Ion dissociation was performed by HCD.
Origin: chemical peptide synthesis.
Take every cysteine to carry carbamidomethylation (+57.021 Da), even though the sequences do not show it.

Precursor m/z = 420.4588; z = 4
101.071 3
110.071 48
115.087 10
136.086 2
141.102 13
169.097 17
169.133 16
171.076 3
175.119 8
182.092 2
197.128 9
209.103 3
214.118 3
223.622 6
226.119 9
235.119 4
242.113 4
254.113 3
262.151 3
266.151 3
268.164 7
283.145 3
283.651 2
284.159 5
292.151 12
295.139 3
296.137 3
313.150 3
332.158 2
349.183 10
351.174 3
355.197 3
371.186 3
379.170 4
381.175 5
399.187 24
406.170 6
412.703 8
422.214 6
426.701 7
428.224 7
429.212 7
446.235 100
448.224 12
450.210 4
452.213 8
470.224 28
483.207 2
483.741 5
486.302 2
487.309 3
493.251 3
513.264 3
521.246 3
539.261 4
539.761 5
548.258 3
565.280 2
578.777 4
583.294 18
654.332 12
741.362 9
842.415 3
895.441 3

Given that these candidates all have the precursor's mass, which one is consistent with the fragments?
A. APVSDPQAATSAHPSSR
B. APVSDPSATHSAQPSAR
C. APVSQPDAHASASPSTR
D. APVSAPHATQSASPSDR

A fits best.

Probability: 0.99
Peak annotations: 101.071 (imm Q); 110.071 (imm H); 141.102 (a2); 169.097 (b2); 169.133 (internal PV-CO); 175.119 (y1); 197.128 (internal PV); 209.103 (internal AH); 223.622 (y4++); 226.119 (internal PQ); 235.119 (internal HP); 262.151 (y2); 266.151 (internal PVS-H2O); 268.164 (b3); 283.145 (y5-H2O++); 284.159 (internal PVS); 292.151 (y5++); 296.137 (internal SAH); 332.158 (y3-NH3); 349.183 (y3); 355.197 (b4); 371.186 (y7++); 399.187 (internal PVSD); 412.703 (y8-H2O++); 428.224 (y4-H2O); 429.212 (y4-NH3); 446.235 (y4); 448.224 (y9-H2O++); 452.213 (b5-H2O); 470.224 (b5); 483.741 (y10-H2O++); 548.258 (y11-NH3++); 565.280 (y5-H2O); 583.294 (y5); 654.332 (y6); 741.362 (y7); 842.415 (y8); 895.441 (y9-H2O)